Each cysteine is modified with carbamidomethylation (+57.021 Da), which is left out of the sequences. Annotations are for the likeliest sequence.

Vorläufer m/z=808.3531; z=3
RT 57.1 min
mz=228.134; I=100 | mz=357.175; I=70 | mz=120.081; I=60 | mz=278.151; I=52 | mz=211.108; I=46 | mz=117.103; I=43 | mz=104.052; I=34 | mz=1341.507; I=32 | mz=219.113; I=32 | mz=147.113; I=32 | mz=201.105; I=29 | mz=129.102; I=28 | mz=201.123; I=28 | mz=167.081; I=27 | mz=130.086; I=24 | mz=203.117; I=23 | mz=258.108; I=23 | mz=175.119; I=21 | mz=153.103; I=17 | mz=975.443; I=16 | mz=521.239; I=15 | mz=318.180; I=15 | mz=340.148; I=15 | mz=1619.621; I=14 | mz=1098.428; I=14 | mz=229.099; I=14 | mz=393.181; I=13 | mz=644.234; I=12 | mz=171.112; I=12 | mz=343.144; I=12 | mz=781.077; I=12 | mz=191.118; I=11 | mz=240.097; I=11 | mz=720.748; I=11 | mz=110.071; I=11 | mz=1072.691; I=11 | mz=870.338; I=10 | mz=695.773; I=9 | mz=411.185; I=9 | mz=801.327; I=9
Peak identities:
228.134,b2
357.175,b3
120.081,imm F
278.151,y2
211.108,b2-NH3
104.052,imm M
219.113,int AF
147.113,y1
201.105,int MP-CO
129.102,y1-H2O
130.086,y1-NH3
258.108,int QE
975.443,y9
521.239,y5
318.180,int VAF
340.148,b3-NH3
229.099,int MP
393.181,y3
644.234,int PMNADD
171.112,int VA
343.144,int PMN
191.118,int AF-CO
240.097,int QE-H2O
110.071,imm H
411.185,y7++
801.327,y15-NH3++
Assignment: VQEVAFMPMNADDGPHYGAN[+0.9840]MK
Conf.: good
Calculated mass: 2422.0392 Da
Mass error: -0.7 ppm
Share of listed intensity explained: 72%
Bonds covered: 8 of 21
Precursor neutral mass: 2422.037 Da
Order not shown by the fragments: V1-Q2, V4-D13, G14-P15, H16-Y17, G18-A19

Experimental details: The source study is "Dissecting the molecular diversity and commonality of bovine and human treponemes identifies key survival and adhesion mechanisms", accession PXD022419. The sample: material: cell pellet. The digesting enzyme was trypsin. Spectrometer: Q Exactive.